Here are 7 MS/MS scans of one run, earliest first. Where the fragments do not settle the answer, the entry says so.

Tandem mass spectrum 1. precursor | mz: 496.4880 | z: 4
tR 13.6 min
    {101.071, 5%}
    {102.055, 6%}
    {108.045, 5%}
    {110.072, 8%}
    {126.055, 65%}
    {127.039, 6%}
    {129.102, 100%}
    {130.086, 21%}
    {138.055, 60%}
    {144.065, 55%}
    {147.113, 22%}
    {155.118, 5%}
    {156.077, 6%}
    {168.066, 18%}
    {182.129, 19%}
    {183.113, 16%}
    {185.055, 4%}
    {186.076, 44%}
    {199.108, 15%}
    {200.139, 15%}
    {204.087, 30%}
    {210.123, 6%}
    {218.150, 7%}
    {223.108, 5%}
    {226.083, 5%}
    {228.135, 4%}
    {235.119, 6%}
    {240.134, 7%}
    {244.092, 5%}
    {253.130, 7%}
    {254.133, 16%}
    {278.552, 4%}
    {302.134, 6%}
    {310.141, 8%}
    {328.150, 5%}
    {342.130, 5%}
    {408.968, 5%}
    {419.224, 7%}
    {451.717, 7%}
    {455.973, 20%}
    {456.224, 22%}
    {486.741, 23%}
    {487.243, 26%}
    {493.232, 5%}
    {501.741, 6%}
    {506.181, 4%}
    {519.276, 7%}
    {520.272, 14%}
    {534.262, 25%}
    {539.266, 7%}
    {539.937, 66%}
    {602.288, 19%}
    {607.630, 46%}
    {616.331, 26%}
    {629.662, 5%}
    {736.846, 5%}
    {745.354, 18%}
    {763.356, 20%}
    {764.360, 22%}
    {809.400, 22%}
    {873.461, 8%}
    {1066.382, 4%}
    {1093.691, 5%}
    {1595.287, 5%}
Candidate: no confident match

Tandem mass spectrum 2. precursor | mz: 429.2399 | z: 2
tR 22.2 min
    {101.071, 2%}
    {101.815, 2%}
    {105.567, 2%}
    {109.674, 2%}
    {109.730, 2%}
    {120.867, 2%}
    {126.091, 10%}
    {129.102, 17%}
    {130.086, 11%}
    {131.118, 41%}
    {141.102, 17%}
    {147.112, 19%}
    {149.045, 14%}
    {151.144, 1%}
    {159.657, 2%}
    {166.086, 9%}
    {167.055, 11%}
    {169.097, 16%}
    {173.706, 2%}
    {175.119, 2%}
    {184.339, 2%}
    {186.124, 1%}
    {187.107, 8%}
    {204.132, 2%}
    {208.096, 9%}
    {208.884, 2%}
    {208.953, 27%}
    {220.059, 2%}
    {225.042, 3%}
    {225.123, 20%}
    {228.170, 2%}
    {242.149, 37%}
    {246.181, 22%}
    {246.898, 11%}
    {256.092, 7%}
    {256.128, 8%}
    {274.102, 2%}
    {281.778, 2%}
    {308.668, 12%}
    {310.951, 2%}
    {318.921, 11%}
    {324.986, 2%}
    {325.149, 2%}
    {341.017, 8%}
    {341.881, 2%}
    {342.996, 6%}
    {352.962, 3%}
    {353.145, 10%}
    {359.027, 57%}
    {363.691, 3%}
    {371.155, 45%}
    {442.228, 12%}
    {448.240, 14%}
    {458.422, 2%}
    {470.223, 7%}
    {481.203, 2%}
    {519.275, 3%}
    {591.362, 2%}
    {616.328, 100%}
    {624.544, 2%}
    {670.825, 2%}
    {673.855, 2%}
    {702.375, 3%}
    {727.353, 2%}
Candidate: IQPASDVK
Estimated confidence: 0.85
Could also be: something else (confidence 0.15)
Formula: C37H64N10O13
Explained intensity: 50%
Labelled peaks: 101.07 imm. Q; 129.10 y1-H2O; 130.09 y1-NH3; 147.11 y1; 225.12 b2-NH3; 228.17 y2-H2O; 242.15 b2; 246.18 y2; 256.09 internal-ASD-H2O; 256.13 internal-PAS; 274.10 internal-ASD; 308.67 y6^2; 363.69 y7-H2O^2; 371.16 internal-PASD; 448.24 y4; 470.22 internal-PASDV; 519.28 y5; 616.33 y6; 727.35 y7-NH3

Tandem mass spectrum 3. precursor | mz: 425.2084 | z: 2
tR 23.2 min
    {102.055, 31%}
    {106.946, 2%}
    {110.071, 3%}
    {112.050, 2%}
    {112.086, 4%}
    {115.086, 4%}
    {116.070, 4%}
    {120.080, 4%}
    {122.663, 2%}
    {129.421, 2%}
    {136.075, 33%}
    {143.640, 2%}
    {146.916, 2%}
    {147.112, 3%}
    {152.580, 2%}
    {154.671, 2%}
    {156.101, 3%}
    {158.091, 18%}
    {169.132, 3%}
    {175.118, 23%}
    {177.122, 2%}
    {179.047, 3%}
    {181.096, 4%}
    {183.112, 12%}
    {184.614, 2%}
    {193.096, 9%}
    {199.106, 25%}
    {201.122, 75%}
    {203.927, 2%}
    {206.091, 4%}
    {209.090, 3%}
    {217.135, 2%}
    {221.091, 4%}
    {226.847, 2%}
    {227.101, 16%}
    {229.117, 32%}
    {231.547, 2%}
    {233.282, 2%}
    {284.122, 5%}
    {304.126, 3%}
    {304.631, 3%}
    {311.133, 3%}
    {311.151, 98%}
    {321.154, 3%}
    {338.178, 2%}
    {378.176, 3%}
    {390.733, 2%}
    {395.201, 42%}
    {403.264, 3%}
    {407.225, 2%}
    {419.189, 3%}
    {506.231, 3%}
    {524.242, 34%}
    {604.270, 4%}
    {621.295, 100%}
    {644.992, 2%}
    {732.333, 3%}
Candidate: VEPEGYR
Estimated confidence: 0.90
Could also be: none
Formula: C37H56N10O13
Explained intensity: 85%
Labelled peaks: 102.06 imm. E; 112.09 imm. R-NH3; 136.08 imm. Y; 158.09 y1-NH3; 175.12 y1; 193.10 internal-GY-CO; 199.11 internal-EP-CO; 201.12 a2; 209.09 internal-EP-H2O; 221.09 internal-GY; 227.10 internal-EP; 229.12 b2; 284.12 internal-PEG; 311.15 y5^2; 321.15 y2-NH3; 338.18 y2; 378.18 y3-NH3; 395.20 y3; 506.23 y4-H2O; 524.24 y4; 604.27 y5-NH3; 621.30 y5; 732.33 y6-H2O

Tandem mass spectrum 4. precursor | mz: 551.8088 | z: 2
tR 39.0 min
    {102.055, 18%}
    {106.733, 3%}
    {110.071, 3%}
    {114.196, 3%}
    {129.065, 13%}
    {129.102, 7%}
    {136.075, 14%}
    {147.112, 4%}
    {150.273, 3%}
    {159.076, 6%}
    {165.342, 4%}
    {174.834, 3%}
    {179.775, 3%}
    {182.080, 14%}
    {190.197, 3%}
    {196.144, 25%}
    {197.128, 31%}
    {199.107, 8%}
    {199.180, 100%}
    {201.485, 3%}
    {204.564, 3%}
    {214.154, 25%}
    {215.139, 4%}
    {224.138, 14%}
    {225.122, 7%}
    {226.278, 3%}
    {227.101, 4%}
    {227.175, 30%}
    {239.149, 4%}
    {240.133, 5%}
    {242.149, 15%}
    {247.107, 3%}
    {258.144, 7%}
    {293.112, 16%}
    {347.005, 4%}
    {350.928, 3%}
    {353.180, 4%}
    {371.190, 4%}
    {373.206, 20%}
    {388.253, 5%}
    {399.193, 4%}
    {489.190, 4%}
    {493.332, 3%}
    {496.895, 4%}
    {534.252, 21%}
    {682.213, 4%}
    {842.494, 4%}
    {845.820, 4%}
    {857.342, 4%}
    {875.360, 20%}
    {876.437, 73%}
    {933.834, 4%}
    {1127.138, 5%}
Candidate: no peptide assigned

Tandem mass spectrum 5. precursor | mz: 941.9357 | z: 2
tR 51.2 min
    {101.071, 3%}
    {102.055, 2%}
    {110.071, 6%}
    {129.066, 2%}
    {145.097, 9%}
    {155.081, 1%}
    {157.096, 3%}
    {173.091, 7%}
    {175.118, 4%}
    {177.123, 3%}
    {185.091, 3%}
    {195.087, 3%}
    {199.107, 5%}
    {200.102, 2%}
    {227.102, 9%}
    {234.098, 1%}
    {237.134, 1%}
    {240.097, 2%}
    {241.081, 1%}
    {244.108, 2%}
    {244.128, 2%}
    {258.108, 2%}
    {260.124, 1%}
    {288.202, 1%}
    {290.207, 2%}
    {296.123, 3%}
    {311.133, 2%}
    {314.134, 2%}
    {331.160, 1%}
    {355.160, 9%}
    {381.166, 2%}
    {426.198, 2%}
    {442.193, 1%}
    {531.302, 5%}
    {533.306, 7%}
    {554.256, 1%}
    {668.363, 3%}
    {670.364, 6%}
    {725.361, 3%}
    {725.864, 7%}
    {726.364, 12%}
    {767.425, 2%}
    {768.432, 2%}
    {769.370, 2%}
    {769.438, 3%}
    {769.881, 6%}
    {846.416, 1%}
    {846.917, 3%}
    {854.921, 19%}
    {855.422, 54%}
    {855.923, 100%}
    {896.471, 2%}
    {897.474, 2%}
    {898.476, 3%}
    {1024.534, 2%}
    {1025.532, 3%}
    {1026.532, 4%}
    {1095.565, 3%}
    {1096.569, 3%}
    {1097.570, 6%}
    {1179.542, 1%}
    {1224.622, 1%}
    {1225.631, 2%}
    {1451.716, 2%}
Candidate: unidentified

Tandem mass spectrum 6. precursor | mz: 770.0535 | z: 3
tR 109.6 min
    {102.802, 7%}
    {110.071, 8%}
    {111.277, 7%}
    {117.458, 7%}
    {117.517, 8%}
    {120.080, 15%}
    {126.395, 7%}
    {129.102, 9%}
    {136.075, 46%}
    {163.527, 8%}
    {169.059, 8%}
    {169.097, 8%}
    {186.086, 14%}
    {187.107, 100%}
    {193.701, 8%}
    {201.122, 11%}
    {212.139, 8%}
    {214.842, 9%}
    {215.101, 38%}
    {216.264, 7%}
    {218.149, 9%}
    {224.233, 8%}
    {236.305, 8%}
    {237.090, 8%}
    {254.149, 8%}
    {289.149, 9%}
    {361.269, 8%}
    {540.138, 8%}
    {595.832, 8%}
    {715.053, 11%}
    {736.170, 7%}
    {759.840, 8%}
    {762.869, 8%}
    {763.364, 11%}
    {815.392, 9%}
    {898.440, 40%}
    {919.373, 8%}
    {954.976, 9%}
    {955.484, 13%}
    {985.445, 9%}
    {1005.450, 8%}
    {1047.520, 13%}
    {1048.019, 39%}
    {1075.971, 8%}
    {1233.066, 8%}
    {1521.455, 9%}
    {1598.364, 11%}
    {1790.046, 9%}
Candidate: DVGQISLAYLTAATHGFSEEAK
Estimated confidence: 0.90
Could also be: none
Formula: C102H158N26O35
Explained intensity: 54%
Labelled peaks: 110.07 imm. H; 120.08 imm. F; 129.10 y1-H2O; 136.08 imm. Y; 186.09 internal-GQ; 187.11 a2; 201.12 y2-NH3; 215.10 b2; 218.15 y2; 762.87 y14^2; 763.36 y14^2 M+1; 898.44 y17^2; 954.98 y18^2; 955.48 y18^2 M+1; 1005.45 y9; 1047.52 y20^2

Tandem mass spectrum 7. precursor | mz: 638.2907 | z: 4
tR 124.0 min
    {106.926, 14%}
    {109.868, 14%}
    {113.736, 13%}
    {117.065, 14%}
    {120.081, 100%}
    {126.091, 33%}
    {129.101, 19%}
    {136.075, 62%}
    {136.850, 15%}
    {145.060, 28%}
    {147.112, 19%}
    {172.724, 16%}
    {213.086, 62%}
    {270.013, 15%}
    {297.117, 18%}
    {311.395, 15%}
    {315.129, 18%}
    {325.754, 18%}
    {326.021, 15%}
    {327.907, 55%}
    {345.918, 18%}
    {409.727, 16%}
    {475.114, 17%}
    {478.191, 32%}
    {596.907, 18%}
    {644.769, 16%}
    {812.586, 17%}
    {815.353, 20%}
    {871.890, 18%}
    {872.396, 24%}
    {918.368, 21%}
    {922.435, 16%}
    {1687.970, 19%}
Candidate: not identified

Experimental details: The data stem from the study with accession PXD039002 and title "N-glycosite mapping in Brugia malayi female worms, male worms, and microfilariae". Species of origin: Brugia malayi. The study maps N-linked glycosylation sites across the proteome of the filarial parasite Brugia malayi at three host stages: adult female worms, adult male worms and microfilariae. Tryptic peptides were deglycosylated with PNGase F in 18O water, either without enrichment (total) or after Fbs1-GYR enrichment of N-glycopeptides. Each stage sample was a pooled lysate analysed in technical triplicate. Worm lysis in SDS/DTT, FASP trypsin digestion, optional Fbs1-GYR N-glycopeptide enrichment, PNGase F deglycosylation in 18O water; nanoLC C18 (Aurora 25 cm) 180 min gradient, Q Exactive, top-10 stepped-energy HCD, technical triplicates. Conditions of this sample: material: whole worms; time: adult female; treatment: PNGase F deglycosylation in 18O water; extract: total tryptic peptides (no enrichment). Peptides were generated by digestion with trypsin. Spectra from Q Exactive, fragmentation method HCD.